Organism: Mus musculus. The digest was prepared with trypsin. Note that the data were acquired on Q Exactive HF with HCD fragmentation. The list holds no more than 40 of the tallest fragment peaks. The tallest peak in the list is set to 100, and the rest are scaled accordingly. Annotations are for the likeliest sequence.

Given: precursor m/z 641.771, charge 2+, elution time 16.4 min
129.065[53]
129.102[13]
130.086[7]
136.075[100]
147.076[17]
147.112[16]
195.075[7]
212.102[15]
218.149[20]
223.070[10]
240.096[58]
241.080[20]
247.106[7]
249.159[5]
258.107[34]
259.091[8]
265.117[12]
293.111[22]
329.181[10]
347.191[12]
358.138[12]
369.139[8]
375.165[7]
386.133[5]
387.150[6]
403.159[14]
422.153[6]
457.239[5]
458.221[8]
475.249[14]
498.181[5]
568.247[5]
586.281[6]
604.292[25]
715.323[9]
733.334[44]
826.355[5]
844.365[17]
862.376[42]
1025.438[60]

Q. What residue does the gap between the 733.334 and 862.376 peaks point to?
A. Subtraction gives 129.042, which matches the residue mass of glutamate (E) (129.043).

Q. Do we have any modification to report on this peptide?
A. Negative.

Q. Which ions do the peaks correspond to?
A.
147.112  y1
218.149  y2
347.191  y3
475.249  y4
604.292  y5
733.334  y6
862.376  y7
1025.438  y8
258.107  b2
129.102  y1-H2O
130.086  y1-NH3
329.181  y3-H2O
457.239  y4-H2O
458.221  y4-NH3
586.281  y5-H2O
715.323  y6-H2O
844.365  y7-H2O
568.247  y9-H2O^2
240.096  b2-H2O
241.080  b2-NH3
403.159  b3-H2O
259.091  int EE
265.117  int YE-CO
293.111  int YE
369.139  int EEQ-H2O
387.150  int EEQ
422.153  int YEE
136.075  immonium Y

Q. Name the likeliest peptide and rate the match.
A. EQYEEEQEAK, probability 99%

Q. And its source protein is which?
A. Myosin-4 (Myh4, Q5SX39), residues 1349 to 1358 (not unique: other genes encoding it, 1).

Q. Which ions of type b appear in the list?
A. b2.